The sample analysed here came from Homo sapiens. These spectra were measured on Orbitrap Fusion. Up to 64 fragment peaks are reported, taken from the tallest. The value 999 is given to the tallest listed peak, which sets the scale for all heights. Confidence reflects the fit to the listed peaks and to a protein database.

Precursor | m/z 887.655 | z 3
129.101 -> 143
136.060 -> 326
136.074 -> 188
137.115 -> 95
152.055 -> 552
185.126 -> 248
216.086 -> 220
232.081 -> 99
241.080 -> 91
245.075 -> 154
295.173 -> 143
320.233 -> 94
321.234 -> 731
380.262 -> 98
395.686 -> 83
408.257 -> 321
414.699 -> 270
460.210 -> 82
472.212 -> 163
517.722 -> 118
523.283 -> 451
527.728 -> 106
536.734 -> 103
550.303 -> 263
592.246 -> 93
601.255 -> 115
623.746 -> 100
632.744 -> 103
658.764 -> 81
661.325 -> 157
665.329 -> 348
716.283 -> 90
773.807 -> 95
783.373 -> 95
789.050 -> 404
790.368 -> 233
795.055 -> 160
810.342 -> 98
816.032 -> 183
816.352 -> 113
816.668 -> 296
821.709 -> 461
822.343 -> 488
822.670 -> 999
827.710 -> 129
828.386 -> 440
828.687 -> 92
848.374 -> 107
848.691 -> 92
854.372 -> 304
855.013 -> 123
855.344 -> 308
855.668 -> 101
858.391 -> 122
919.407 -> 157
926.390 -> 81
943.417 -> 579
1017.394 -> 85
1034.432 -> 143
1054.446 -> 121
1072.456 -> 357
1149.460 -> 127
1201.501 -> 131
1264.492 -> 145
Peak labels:
- y1, 185.126
- y2, 321.234
- y4, 550.303
- y5, 665.329
- y6, 828.386
- y6++, 414.699
- y7, 943.417
- y7++, 472.212
- y8, 1072.456
- y8++, 536.734
- y9, 1201.501
- y9++, 601.255
- y10++, 658.764
- y11++, 716.283
- b2, 295.173
- b3, 408.257
- b4, 523.283
- y7-NH3, 926.390
- y8-H2O, 1054.446
- y8-H2O++, 527.728
- y9-H2O++, 592.246
- b8-H3PO4, 1017.394
- a3, 380.262
- ED internal, 245.075
- imm. Y, 136.074
Interpretation: R(+10.01)QIDS(+79.97)S(+79.97)EEDDDEEDYDNDK(+8.01)R(+10.01)
Confidence: 99%
Modified residues: a heavy SILAC label on R1, phosphorylation on S5, phosphorylation on S6, a heavy SILAC label on K19 and a heavy SILAC label on R20
Matched intensity: 42%
Protein match: Chromodomain-helicase-DNA-binding protein 1 (CHD1, O14646)
Residues: 211-230
Neutral mass: 2659.943 Da